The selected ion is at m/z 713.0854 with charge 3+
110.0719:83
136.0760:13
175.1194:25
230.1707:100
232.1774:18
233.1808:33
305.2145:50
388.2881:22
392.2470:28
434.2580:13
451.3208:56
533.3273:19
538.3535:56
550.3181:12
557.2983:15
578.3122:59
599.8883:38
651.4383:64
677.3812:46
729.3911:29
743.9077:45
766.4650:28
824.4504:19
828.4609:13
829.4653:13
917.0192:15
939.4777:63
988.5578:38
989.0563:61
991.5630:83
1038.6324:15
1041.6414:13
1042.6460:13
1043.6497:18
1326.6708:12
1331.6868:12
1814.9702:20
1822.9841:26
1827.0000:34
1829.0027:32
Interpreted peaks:
| m/z | ion |
|---|---|
| 451.3208 | y(1) +K(tmtpro) |
| 538.3535 | y(2) +S |
| 651.4383 | y(3) +L |
| 766.4650 | y(4) +D |
| 599.8883 | y(5)^2 +K(tmtpro) |
| 392.2470 | b(1) +(tmtpro)-S |
| 578.3122 | b(3) +GE |
| 677.3812 | b(4) +V |
| 824.4504 | b(5) +F |
| 939.4777 | b(6) +D |
| 743.9077 | b(8)^2 +K(tmtpro)D |
| 550.3181 | a(3) |
| 305.2145 | cleaved tag |
Call: (tmtpro)-SGEVFDK(tmtpro)DLSK(tmtpro) - high, 99%
Elemental formula: C77[13C]21H160N16[15N]6O29; Monoisotopic mass: 2136.2248 Da; Error: +4.5 ppm; Bonds covered: 9 of 10; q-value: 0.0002; Order taken from the database: G2-E3

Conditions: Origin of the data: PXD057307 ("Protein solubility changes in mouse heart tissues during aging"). Origin (species): Mus musculus. The study examines how protein solubility changes in mouse heart tissue with aging, profiling soluble and insoluble protein fractions. Samples from different ages were labeled with 18-plex TMT, pooled and fractionated, so each run holds all conditions. Sample conditions: material: heart tissue; fraction: 40. The enzyme used for digestion was trypsin. The spectra come from Q Exactive HF, and fragmentation was by HCD.